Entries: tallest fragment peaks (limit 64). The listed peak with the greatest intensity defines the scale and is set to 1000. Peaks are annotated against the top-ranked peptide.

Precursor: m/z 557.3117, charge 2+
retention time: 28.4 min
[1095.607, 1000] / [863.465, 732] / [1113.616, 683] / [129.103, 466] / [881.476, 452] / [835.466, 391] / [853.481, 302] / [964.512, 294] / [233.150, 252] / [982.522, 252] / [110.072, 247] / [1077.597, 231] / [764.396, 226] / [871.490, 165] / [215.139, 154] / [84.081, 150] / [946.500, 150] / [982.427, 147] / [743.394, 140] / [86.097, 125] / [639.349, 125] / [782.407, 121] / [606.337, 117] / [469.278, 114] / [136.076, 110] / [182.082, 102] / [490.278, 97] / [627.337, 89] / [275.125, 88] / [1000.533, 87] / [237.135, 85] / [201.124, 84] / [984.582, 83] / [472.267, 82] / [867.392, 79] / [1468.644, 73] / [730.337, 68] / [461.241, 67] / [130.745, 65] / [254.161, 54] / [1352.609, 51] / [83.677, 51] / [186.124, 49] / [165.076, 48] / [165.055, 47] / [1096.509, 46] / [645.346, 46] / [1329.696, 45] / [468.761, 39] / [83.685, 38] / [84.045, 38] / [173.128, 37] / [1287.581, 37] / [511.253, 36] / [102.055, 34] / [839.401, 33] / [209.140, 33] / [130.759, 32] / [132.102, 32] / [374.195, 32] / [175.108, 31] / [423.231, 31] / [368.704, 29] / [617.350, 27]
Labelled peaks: {"y1": 132.102, "y2": 233.150, "y4": 469.278, "y5": 606.337, "y6": 743.394, "y7": 871.490, "y8": 984.582, "b5": 645.346, "b6": 782.407, "b7": 881.476, "b8": 982.522, "y7-H2O": 853.481, "b4-H2O": 490.278, "b5-H2O": 627.337, "b6-H2O": 764.396, "b7-H2O": 863.465, "b8-H2O": 964.512, "a1": 102.055, "a2": 215.139, "a5": 617.350, "precursor": 1113.616, "internal VT-CO": 173.128, "internal VT": 201.124, "internal HV-CO": 209.140, "internal HV": 237.135, "internal HH": 275.125, "internal HHV": 374.195, "internal HHHV": 511.253, "imm. E-H2O": 84.045, "imm. K-NH3": 84.081, "imm. L/I": 86.097, "imm. H": 110.072}
Possible sequences:
1. ELKHHHVTL (99%)
Modified residues: none
Molecular formula: C50H80N16O13
Calculated monoisotopic mass: 1112.6091 Da
Precursor error: -0.2 ppm
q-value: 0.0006
Organism: Homo sapiens

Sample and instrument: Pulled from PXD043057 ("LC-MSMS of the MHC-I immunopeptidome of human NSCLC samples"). The sample was obtained from Homo sapiens. Recorded for this sample: material: lung tumor tissue; clinical group: non-small cell lung carcinoma; extract: MHC class I immunoprecipitation (W6/32), eluted peptides. Sample preparation did not include digestion with a protease. Measured on orbitrap.